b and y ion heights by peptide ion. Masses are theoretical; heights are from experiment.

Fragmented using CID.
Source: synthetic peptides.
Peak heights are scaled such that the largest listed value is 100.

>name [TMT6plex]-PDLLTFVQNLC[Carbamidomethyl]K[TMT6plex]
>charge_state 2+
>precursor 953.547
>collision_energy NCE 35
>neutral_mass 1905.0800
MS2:
	376.2757 | 14 y1
	442.2499 | 100 b2
	536.3064 | 28 y2
	555.3340 | 44 b3
	649.3904 | 17 y3
	668.4180 | 48 b4
	763.4333 | 31 y4
	769.4657 | 27 b5
	891.4919 | 36 y5
	916.5341 | 27 b6
	990.5604 | 51 y6
	1015.6025 | 44 b7
	1137.6288 | 50 y7
	1143.6611 | 23 b8
	1238.6765 | 77 y8
	1257.7041 | 17 b9
	1351.7605 | 34 y9
	1370.7881 | 16 b10
	1464.8446 | 63 y10
	1530.8187 | 8 b11
	1579.8716 | 4 y11

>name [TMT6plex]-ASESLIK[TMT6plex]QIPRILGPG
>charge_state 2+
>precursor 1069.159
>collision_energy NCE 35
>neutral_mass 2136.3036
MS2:
	301.2073 | 1 b1
	343.1976 | 1 y4
	388.2393 | 3 b2
	517.2819 | 18 b3
	604.3140 | 19 b4
	612.3828 | 65 y6
	654.4217 | 7 y10++
	658.4030 | 15 b8++
	709.4355 | 79 y7
	710.9637 | 5 y11++
	714.9449 | 28 b9++
	717.3980 | 27 b5
	763.4713 | 2 b10++
	767.5057 | 5 y12++
	811.0217 | 40 y13++
	822.5196 | 26 y8
	830.4821 | 32 b6
	841.5219 | 56 b11++
	875.5430 | 18 y14++
	898.0639 | 38 b12++
	919.0591 | 22 y15++
	950.5782 | 25 y9
	954.6060 | 100 b13++
	983.1167 | 87 b14++
	1031.6431 | 10 b15++
	1187.7400 | 29 b7
	1307.8361 | 43 y10
	1315.7986 | 53 b8
	1420.9202 | 20 y11
	1428.8827 | 52 b9
	1525.9354 | 2 b10
	1534.0042 | 6 y12
	1621.0363 | 16 y13
	1682.0365 | 1 b11
	1750.0789 | 4 y14
	1795.1206 | 1 b12
	1837.1108 | 9 y15
	1908.2046 | 9 b13
	1965.2261 | 5 b14

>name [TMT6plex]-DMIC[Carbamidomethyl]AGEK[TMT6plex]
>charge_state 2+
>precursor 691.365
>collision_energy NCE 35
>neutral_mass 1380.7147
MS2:
	345.1971 | 94 b1
	376.2757 | 60 y1
	476.2376 | 79 b2
	505.3183 | 12 y2
	562.3398 | 63 y3
	589.3217 | 69 b3
	633.3769 | 48 y4
	749.3524 | 37 b4
	793.4075 | 100 y5
	820.3895 | 29 b5
	877.4109 | 13 b6
	906.4916 | 46 y6
	1006.4535 | 40 b7
	1037.5321 | 66 y7

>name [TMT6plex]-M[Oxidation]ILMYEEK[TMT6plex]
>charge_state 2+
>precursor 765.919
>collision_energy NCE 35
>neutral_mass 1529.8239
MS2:
	376.2757 | 2 y1
	505.3183 | 2 y2
	634.3609 | 2 y3
	734.4142 | 100 b4
	797.4243 | 2 y4
	897.4775 | 1 b5
	928.4647 | 1 y5
	1026.5201 | 1 b6
	1041.5488 | 2 y6
	1154.6328 | 2 y7
	1155.5627 | 2 b7

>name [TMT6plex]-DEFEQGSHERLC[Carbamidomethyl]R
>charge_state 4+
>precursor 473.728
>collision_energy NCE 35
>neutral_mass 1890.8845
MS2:
	175.1190 | 1 y1
	290.8170 | 1 y6+++
	302.6710 | 2 y4++
	338.8348 | 5 y8+++
	345.1971 | 19 b1
	367.1923 | 5 y5++
	381.5210 | 8 y9+++
	424.5352 | 4 y10+++
	435.7218 | 7 y6++
	474.2397 | 1 b2
	479.2378 | 2 y7++
	507.7485 | 74 y8++
	571.7778 | 100 y9++
	573.2649 | 14 b12+++
	580.2645 | 2 b8++
	604.3348 | 2 y4
	621.3082 | 50 b3
	636.2991 | 22 y10++
	644.7858 | 1 b9++
	750.3508 | 20 b4

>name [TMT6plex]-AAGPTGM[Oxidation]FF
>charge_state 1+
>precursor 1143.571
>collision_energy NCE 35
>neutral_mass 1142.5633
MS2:
	372.2444 | 25 b2
	429.2659 | 26 b3
	460.1901 | 6 y3
	517.2115 | 1 y4
	526.3187 | 3 b4
	627.3663 | 40 b5
	684.3878 | 55 b6
	715.3120 | 32 y6
	772.3334 | 54 y7
	831.4232 | 81 b7
	843.3705 | 57 y8
	978.4916 | 100 b8

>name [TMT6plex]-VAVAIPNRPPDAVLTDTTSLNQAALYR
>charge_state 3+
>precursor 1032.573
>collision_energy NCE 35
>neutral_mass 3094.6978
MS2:
	329.2386 | 15 b1
	400.2757 | 23 b2
	451.2664 | 5 y3
	499.3441 | 30 b3
	522.3035 | 3 y4
	525.8347 | 15 b8++
	568.8066 | 6 y10++
	570.3813 | 48 b4
	574.3611 | 3 b9++
	593.3406 | 6 y5
	619.3304 | 3 y11++
	622.8875 | 2 b10++
	676.8439 | 8 y12++
	680.4009 | 100 b11++
	683.4653 | 42 b5
	715.9195 | 14 b12++
	721.3992 | 4 y6
	727.3677 | 3 y13++
	765.4537 | 13 b13++
	780.5181 | 1 b6
	821.9957 | 23 b14++
	833.4440 | 2 y15++
	835.4421 | 16 y7
	868.9625 | 5 y16++
	872.5196 | 11 b15++
	894.5610 | 4 b7
	926.4760 | 5 y17++
	930.0330 | 85 b16++
	948.5261 | 9 y8
	975.0024 | 6 y18++
	980.5569 | 19 b17++
	1050.6621 | 8 b8
	1074.5967 | 8 b19++
	1101.5793 | 6 y20++
	1136.6058 | 5 y10
	1158.6007 | 3 y21++
	1188.1603 | 7 b21++
	1207.1272 | 53 y22++
	1237.6536 | 53 y11
	1244.7677 | 4 b10
	1252.1896 | 5 b22++
	1263.6692 | 16 y23++
	1287.7081 | 3 b23++
	1299.1877 | 46 y24++
	1323.2267 | 7 b24++
	1348.7219 | 36 y25++
	1352.6804 | 11 y12
	1359.7946 | 5 b11
	1379.7687 | 10 b25++
	1384.2405 | 66 y26++
	1430.8317 | 2 b12
	1453.7281 | 12 y13
	1461.3003 | 10 b26++
	1529.9001 | 2 b13
	1566.8123 | 3 y14
	1665.8806 | 2 y15
	1736.9177 | 33 y16
	1744.0319 | 1 b15

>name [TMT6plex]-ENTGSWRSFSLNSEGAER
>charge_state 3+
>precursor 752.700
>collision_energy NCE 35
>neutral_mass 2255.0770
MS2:
	359.2128 | 15 b1
	432.2201 | 46 y4
	473.2557 | 8 b2
	530.7723 | 23 b7++
	561.2627 | 8 y5
	574.3034 | 15 b3
	631.3249 | 15 b4
	648.2947 | 23 y6
	691.3386 | 23 b10++
	718.3569 | 31 b5
	762.3376 | 15 y7
	804.9020 | 31 b12++
	841.8977 | 8 y15++
	848.4180 | 23 b13++
	875.4218 | 15 y8
	892.4215 | 15 y16++
	904.4362 | 31 b6
	912.9393 | 46 b14++
	941.4501 | 54 b15++
	949.4430 | 46 y17++
	962.4537 | 38 y9
	976.9686 | 46 b16++
	1041.4899 | 100 b17++
	1109.5222 | 15 y10
	1196.5542 | 31 y11

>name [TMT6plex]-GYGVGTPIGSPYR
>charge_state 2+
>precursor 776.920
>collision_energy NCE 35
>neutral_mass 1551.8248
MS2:
	287.1917 | 21 b1
	338.1823 | 3 y2
	435.2350 | 21 y3
	445.7402 | 3 y8++
	450.2550 | 38 b2
	474.2509 | 2 y9++
	507.2765 | 43 b3
	522.2671 | 13 y4
	523.7851 | 2 y10++
	579.2885 | 30 y5
	606.3448 | 70 b4
	633.8275 | 5 y12++
	663.3663 | 36 b5
	692.3726 | 13 y6
	764.4140 | 76 b6
	789.4254 | 83 y7
	861.4668 | 3 b7
	890.4730 | 14 y8
	947.4945 | 100 y9
	974.5508 | 48 b8
	1031.5723 | 19 b9
	1046.5629 | 19 y10
	1103.5844 | 63 y11
	1118.6044 | 57 b10
	1266.6477 | 24 y12
	1378.7205 | 49 b12

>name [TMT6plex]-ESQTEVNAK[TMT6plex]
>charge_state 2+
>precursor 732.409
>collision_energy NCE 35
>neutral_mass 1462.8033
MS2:
	330.7157 | 24 y4++
	359.2128 | 46 b1
	376.2757 | 41 y1
	445.7609 | 7 y6++
	446.2448 | 26 b2
	447.3128 | 66 y2
	561.3558 | 100 y3
	574.3034 | 27 b3
	660.4242 | 70 y4
	675.3511 | 34 b4
	789.4668 | 44 y5
	804.3937 | 85 b5
	890.5145 | 56 y6
	903.4621 | 55 b6
	1017.5050 | 56 b7
	1018.5731 | 39 y7
	1088.5421 | 37 b8
	1105.6051 | 93 y8

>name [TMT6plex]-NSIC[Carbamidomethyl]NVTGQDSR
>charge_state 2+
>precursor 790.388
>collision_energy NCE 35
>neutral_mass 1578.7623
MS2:
	262.1510 | 50 y2
	344.2131 | 12 b1
	377.1779 | 2 y3
	431.2452 | 17 b2
	505.2365 | 1 y4
	544.3292 | 16 b3
	562.2579 | 8 y5
	663.3057 | 16 y6
	704.3599 | 11 b4
	762.3741 | 7 y7
	818.4028 | 19 b5
	876.4170 | 9 y8
	917.4712 | 28 b6
	1018.5189 | 19 b7
	1036.4476 | 24 y9
	1075.5404 | 5 b8
	1149.5317 | 10 y10
	1203.5990 | 7 b9
	1236.5637 | 15 y11
	1318.6259 | 100 b10
	1405.6580 | 6 b11